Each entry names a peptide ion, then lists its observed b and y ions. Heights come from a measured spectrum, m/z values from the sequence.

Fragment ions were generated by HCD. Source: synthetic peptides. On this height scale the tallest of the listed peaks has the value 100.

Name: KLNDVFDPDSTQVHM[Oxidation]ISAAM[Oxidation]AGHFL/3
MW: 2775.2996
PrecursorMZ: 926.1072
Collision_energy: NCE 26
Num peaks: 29
132.102 8 y1+
242.186 10 b2+
279.170 9 y2+
356.229 12 b3+
416.229 14 y3+
471.256 26 b4+
473.251 10 y4+
544.288 12 y5+
570.325 23 b5+
659.308 39 y12++
691.323 14 y6+
717.393 13 b6+
762.360 14 y7+
798.886 26 b14++
823.395 9 y15++
832.420 96 b7+
833.397 84 y8+
866.911 26 y16++
872.404 44 b15++
920.429 100 y9+
928.946 25 b16++
972.951 94 y18++
1030.464 23 y19++
1033.514 14 y10+
1044.500 13 b9+
1103.998 29 y20++
1152.535 16 b21++
1180.549 13 y11+
1181.046 13 b22++

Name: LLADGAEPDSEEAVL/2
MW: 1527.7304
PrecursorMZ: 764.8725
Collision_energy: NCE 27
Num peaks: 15
132.102 16 y1+
227.175 22 b2+
231.170 44 y2+
298.213 8 b3+
413.239 13 b4+
470.261 9 b5+
541.298 25 b6+
670.341 100 b7+
859.404 18 y8+
882.420 11 b9+
969.452 12 b10+
1098.495 46 b11+
1227.538 58 b12+
1298.575 98 b13+
1397.643 7 b14+

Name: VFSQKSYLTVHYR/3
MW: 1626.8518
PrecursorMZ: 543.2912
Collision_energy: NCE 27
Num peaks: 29
175.119 4 y1+
238.124 8 y3++
247.144 18 b2+
287.658 6 y4++
334.176 2 b3+
338.182 16 y2+
339.184 1 b6++
394.724 4 y6++
462.235 1 b4+
475.241 29 y3+
519.772 5 y8++
527.782 1 b9++
574.310 17 y4+
583.819 16 y9++
590.330 1 b5+
645.846 2 b11++
647.849 5 y10++
675.357 31 y5+
677.362 4 b6+
691.365 100 y11++
764.899 42 y12++
788.441 9 y6+
840.425 7 b7+
951.505 5 y7+
953.509 4 b8+
1038.537 14 y8+
1054.557 3 b9+
1153.625 1 b10+
1166.632 3 y9+